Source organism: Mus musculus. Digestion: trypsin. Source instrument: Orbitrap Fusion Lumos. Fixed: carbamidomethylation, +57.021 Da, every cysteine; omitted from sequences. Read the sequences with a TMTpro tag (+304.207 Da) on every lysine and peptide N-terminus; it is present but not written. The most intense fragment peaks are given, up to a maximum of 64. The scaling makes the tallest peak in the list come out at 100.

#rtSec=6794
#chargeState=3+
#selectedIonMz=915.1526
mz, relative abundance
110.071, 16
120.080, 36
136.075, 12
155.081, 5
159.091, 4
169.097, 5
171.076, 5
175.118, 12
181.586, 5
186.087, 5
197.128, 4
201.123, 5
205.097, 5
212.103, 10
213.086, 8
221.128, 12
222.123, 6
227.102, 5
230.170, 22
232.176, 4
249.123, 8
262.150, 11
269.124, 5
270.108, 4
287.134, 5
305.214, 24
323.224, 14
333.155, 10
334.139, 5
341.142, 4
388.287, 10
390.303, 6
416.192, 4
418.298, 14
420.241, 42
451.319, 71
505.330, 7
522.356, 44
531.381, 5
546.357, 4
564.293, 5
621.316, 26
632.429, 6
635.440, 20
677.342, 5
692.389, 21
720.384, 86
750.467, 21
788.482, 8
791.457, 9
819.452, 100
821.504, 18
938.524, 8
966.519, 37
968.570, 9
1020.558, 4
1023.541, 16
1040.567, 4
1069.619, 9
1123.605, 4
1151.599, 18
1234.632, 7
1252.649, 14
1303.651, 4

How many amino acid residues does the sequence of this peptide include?
Its length is 21 residues.

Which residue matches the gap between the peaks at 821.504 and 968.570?
A difference of 147.066 is observed; it matches phenylalanine (F), residue mass 147.068.

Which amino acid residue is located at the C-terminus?
The residue is lysine (K).

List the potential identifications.
N(deam)GSGVVFGQTSSTFTFADLAK [0.99]

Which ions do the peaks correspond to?
120.08 → Imm-F
186.09 → int GQ
205.10 → int FG
221.13 → int TF-28
249.12 → int TF
269.12 → int GQT-18
287.13 → int GQT
305.21 → tag ion
333.16 → int FGQ
334.14 → int FAD
420.24 → b1
451.32 → y1
505.33 → y2-17
522.36 → y2
564.29 → b3
621.32 → b4
635.44 → y3
692.39 → a5
720.38 → b5
750.47 → y4
791.46 → a6
819.45 → b6
821.50 → y5
938.52 → a7
966.52 → b7
968.57 → y6
1023.54 → b8
1069.62 → y7
1123.61 → a9
1151.60 → b9
1234.63 → b10-18
1252.65 → b10

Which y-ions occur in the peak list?
y1, y2, y3, y4, y5, y6 and y7.

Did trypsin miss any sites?
None were missed.

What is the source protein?
E3 SUMO-protein ligase RanBP2 (Ranbp2, Q9ERU9), residues 1769 to 1789.

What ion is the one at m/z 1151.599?
m/z 1151.599 is assigned as b9, that is, the first 9 residues (NGSGVVFGQ), charge 1+.